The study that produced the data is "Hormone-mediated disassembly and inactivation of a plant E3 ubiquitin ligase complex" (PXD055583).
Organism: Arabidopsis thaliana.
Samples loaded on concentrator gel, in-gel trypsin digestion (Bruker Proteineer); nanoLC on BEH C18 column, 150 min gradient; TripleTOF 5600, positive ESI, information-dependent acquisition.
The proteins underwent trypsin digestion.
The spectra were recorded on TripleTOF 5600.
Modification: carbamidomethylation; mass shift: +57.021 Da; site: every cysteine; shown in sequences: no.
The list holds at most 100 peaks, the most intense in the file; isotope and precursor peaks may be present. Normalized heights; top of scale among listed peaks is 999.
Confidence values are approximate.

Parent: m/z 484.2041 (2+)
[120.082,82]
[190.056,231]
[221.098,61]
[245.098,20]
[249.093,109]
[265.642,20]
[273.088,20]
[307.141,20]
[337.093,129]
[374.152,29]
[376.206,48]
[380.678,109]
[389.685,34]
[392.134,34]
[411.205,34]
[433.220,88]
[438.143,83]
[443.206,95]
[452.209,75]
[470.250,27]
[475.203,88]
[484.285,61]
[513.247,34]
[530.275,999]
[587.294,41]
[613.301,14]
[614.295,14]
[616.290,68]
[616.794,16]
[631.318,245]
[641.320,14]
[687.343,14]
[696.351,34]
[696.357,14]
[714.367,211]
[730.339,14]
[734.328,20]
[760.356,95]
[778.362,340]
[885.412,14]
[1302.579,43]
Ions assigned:
b1	190.056
int. M(+15.99)T-CO	221.098
int. M(+15.99)T	249.093
y6(2+)	265.642
b2	337.093
y8-H2O(2+)	380.678
y8(2+)	389.685
y5	433.220
b3	438.143
precursor-CH4SO(2+)	452.209
precursor-H2O(2+)	475.203
y6-NH3	513.247
y6	530.275
y7-NH3	614.295
y7	631.318
y8-CH4SO	714.367
y8-H2O	760.356
y8	778.362
Possible sequences:
1) (+42.01)-M(+15.99)M(+15.99)TPGGSGR (prob. 99%)
Modifications: acetylation on the N-terminus, oxidation on M1 and oxidation on M2
Elemental formula: C36H62N12O15S2
Calculated monoisotopic mass: 966.3899 Da
Share of listed intensity explained: 79%
Precursor neutral mass: 966.394 Da